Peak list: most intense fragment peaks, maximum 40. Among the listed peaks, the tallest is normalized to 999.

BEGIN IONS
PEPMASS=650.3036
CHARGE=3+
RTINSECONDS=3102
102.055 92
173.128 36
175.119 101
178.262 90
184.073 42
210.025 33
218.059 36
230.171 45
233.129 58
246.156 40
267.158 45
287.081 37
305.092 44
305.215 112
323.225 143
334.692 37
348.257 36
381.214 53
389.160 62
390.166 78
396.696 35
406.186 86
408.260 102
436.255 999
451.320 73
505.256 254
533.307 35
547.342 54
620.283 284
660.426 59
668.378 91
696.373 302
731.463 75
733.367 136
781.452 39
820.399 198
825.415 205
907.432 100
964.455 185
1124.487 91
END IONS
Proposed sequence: (tmtpro)-MPYEC(cam)GSSLDVC(cam)AR (99%)
Modifications: a TMTpro tag on the N-terminus, carbamidomethylation on C5 and carbamidomethylation on C12
Molecular formula: C74[13C]7H130N20[15N]2O27S3
Share of listed intensity explained: 79%
Bonds covered: 13 of 13
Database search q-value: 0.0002
Organism: Mus musculus
Order taken from the database: none
Matched peaks:
175.119 → y1
246.156 → y2
406.186 → y3
505.256 → y4
620.283 → y5
733.367 → y6
820.399 → y7
907.432 → y8
964.455 → y9
1124.487 → y10
436.255 → b1
533.307 → b2
696.373 → b3
825.415 → b4
389.160 → y3-NH3
408.260 → a1
668.378 → a3
218.059 → int(C(cam)G)
287.081 → int(C(cam)GS-H2O)
305.092 → int(C(cam)GS)
390.166 → int(PYE)
102.055 → E immonium
305.215 → cleaved tag

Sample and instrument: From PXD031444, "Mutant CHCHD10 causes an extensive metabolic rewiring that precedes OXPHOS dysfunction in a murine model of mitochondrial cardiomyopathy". Material from Mus musculus was analysed. Experimental condition: material: heart. The enzyme used for digestion was trypsin. The measurements used Orbitrap Fusion Lumos as the mass spectrometer and HCD for fragmentation.